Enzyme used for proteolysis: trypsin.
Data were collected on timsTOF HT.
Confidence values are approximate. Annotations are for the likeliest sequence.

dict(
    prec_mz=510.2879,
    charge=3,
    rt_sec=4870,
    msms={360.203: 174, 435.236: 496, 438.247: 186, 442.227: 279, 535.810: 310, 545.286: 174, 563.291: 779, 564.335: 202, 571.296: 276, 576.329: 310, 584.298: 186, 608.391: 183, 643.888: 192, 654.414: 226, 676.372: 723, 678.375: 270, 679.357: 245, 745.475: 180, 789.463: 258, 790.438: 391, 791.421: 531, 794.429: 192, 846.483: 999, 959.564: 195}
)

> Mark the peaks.
435.236  y3 +YPR
563.291  y4 +Q
676.372  y5 +L
789.463  y6 +L
846.483  y7 +G
959.564  y8 +L
442.227  b5
535.810  y9-NH3(2+)

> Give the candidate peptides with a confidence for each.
{"GGDIVQLGLLQYPR": "firm, 99%"}